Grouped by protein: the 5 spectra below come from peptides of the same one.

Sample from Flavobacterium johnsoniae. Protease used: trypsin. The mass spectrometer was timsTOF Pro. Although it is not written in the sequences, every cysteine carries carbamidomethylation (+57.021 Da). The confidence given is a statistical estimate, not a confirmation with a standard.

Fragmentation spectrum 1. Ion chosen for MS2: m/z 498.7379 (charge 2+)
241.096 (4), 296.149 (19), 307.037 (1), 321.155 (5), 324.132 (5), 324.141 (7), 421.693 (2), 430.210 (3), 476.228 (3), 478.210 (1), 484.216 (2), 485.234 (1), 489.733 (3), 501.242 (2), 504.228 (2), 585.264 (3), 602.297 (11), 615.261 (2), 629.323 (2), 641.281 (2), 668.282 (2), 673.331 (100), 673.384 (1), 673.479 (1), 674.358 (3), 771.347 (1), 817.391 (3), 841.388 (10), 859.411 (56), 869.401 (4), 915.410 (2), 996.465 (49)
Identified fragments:
a2: 296.149
y2-NH3: 321.155
b2: 324.141
y6-NH3(2+): 421.693
y6(2+): 430.210
y3-NH3: 484.216
prec-H2O(2+): 489.733
y3: 501.242
y4-NH3: 585.264
y4: 602.297
b5-H2O: 641.281
y5: 673.331
y6-H2O: 841.388
y6: 859.411
prec: 996.465
Proposed peptide: HWATYYR
Match probability: 99%

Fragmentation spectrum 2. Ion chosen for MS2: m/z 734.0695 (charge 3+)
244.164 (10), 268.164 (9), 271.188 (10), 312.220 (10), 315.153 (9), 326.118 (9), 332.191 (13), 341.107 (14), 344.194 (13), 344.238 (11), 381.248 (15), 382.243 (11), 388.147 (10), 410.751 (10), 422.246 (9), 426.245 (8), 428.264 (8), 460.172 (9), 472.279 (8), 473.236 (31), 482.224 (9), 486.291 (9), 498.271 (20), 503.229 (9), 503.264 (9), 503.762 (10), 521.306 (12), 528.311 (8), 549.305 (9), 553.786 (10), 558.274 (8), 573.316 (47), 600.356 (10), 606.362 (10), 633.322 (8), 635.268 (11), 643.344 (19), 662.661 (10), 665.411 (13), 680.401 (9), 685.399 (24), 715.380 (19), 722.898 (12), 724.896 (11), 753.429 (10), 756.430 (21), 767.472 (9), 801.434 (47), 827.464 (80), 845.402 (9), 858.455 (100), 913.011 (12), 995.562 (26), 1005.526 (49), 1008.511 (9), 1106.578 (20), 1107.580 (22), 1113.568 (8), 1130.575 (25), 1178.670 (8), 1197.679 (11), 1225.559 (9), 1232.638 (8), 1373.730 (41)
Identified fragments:
y2: 244.164
internal PAV: 268.164
internal FPV: 344.194
internal PVLA: 381.248
y4: 472.279
b4: 473.236
y9(2+): 503.264
y9(2+)+i: 503.762
y10(2+): 553.786
y5: 573.316
b6: 685.399
y14(2+): 722.898
b7: 756.430
y7: 801.434
b8: 827.464
y8: 858.455
y18(2+): 913.011
b10: 995.562
y9: 1005.526
y10: 1106.578
y10+i: 1107.580
y13: 1373.730
Proposed peptide: LDFPVLAAPAVTFGDITEVPK
Match probability: 99%

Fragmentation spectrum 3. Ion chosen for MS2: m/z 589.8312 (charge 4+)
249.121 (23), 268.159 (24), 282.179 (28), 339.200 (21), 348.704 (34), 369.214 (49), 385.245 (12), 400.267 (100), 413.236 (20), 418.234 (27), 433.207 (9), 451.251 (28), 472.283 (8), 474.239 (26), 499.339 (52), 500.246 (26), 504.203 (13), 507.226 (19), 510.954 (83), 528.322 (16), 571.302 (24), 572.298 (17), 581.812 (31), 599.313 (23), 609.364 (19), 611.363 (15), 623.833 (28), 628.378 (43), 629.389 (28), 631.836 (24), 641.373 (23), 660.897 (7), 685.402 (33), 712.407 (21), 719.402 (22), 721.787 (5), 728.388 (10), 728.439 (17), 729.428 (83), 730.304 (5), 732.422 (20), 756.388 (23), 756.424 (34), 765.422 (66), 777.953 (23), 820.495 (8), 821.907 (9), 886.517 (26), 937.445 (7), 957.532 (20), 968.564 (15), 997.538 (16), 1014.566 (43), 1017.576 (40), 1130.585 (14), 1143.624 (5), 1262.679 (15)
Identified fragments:
internal APAV: 339.200
internal PAVT: 369.214
y3: 400.267
internal FGDI: 433.207
y4: 499.339
b5: 572.298
y5-NH3: 611.363
y5: 628.378
y11(2+): 631.836
b6: 685.402
y6-NH3: 712.407
a7: 728.439
y6: 729.428
b7: 756.424
y14(2+): 765.422
y8: 957.532
y9-NH3: 997.538
y9: 1014.566
y10-H2O: 1143.624
y11: 1262.679
Proposed peptide: LDFPVLAAPAVTFGDITEVPKR
Match probability: 99%

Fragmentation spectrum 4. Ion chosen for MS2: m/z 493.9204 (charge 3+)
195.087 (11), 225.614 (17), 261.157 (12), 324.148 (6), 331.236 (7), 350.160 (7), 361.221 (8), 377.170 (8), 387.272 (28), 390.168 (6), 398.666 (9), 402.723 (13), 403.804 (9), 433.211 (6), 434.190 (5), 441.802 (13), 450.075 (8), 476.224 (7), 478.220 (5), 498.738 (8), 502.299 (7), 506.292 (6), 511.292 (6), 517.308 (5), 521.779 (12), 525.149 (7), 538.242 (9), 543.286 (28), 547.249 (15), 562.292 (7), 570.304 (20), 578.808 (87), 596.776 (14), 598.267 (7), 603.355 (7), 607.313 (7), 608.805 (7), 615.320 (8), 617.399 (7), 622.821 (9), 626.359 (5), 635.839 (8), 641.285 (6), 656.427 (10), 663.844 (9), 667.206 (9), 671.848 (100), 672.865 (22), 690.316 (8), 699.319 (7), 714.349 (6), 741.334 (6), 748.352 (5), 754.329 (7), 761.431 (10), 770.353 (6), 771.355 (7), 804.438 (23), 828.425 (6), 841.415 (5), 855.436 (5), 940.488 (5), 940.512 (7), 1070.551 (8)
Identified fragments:
b2: 324.148
b3-H2O: 377.170
y3: 387.272
y6-NH3(2+): 402.723
b4-H2O: 478.220
y4: 502.299
b8-H2O(2+): 538.242
y8(2+): 543.286
b8(2+): 547.249
y9-NH3(2+): 570.304
y9(2+): 578.808
b9(2+): 596.776
b5-H2O: 641.285
y10(2+): 671.848
y6-NH3: 804.438
Proposed peptide: HWATYYRDVLR
Match probability: 99%

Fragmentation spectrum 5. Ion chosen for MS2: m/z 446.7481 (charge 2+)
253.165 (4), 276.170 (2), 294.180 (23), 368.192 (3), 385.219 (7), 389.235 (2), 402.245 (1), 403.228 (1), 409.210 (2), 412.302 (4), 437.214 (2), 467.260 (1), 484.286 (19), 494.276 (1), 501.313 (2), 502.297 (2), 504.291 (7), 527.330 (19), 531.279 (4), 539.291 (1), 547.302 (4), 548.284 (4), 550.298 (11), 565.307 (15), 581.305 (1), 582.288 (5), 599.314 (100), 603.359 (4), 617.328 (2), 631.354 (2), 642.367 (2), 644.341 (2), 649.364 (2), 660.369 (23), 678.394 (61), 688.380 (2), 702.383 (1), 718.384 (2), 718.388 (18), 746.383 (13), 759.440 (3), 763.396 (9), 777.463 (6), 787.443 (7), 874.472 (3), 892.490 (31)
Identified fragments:
y2-H2O: 276.170
y2: 294.180
internal LRD: 385.219
y6(2+): 389.235
y3: 409.210
b4-NH3: 467.260
b4: 484.286
y4-H2O: 547.302
y4-NH3: 548.284
y4: 565.307
b5-H2O: 581.305
b5-NH3: 582.288
b5: 599.314
y5: 678.394
a6: 718.388
b6: 746.383
y6: 777.463
prec: 892.490
Proposed peptide: DVLRDFK
Match probability: 99%

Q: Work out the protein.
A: RagB/SusD domain protein (Fjoh_0404, A5FMX2).

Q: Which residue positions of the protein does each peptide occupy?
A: HWATYYR (91-97), HWATYYRDVLR (91-101), DVLRDFK (98-104), LDFPVLAAPAVTFGDITEVPK (431-451), LDFPVLAAPAVTFGDITEVPKR (431-452).

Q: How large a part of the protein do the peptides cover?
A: Coverage = 36/488 residues = 7%.